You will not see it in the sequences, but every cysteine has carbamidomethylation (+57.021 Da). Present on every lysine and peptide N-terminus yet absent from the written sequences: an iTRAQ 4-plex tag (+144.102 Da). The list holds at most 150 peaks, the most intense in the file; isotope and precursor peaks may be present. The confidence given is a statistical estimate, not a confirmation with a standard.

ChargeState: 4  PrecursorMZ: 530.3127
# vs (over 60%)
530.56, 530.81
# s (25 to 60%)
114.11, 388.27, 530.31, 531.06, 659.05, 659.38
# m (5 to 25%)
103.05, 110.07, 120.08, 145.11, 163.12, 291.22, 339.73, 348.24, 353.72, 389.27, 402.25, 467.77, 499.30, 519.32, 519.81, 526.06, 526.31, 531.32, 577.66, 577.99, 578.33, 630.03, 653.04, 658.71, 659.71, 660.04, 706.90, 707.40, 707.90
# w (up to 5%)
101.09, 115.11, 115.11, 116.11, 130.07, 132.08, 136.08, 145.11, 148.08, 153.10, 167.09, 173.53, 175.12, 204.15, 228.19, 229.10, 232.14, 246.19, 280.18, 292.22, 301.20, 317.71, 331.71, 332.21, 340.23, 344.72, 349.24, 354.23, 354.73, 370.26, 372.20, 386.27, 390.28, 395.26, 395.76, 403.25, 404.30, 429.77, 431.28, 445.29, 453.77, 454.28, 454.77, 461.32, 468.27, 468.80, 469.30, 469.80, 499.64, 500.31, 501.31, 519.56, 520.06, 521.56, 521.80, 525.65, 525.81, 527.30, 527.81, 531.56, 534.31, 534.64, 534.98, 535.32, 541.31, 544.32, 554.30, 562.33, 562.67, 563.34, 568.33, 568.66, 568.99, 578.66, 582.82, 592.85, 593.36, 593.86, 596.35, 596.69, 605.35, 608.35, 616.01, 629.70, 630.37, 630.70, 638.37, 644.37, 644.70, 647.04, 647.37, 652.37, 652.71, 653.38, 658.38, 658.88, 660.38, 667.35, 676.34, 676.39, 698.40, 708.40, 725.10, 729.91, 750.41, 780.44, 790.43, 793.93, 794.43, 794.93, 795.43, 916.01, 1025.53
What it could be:
- STTKPMFTFKEPK (very strong, 99%)
Monoisotopic mass: 2117.2042 Da | Precursor error: +8.2 ppm | Explained intensity: 36% | Species: Homo sapiens | Neutral mass: 2117.222 Da
Peak identities: 291.22 y1; 388.27 y2; 395.26 y4^2; 468.80 y5^2; 519.32 y6^2; 592.85 y7^2; 658.38 y8^2; 706.90 y9^2; 562.33 y10^3; 629.70 y12^3; 232.14 b1; 353.72 b4^2; 402.25 b5^2; 467.77 b6^2; 541.31 b7^2; 577.66 b11^3; 370.26 y2-18; 499.30 y3-18; 698.40 y9-17^2; 344.72 b4-18^2; 582.82 b8-18^2; 204.15 a1; 525.81 parent-18^4; 526.06 parent-17^4; 530.31 parent^4; 120.08 F immonium; 114.11 reporter; 115.11 reporter; 115.11 reporter; 116.11 reporter; 292.22 y1 isotope; 354.23 b4^2 isotope; 354.73 b4^2 2nd isotope; 389.27 y2 isotope; 390.28 y2 2nd isotope; 395.76 y4^2 isotope; 468.27 b6^2 isotope; 469.30 y5^2 isotope; 469.80 y5^2 2nd isotope; 500.31 y3-18 isotope; 501.31 y3-18 2nd isotope; 526.31 parent-17^4 isotope; 562.67 y10^3 isotope; 577.99 b11^3 isotope; 578.33 b11^3 2nd isotope; 578.66 b11^3 3rd isotope; 593.36 y7^2 isotope; 593.86 y7^2 2nd isotope; 658.88 y8^2 isotope; 707.40 y9^2 isotope; 707.90 y9^2 2nd isotope; 708.40 y9^2 3rd isotope

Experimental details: Source species: Homo sapiens. The sample: material: brain vessel tissue; groups in itraq mix: control and three intracranial aneurysm subgroups (pooled). Proteolytic enzyme: trypsin. The mass spectrometer used was LTQ Orbitrap, with HCD as the fragmentation method.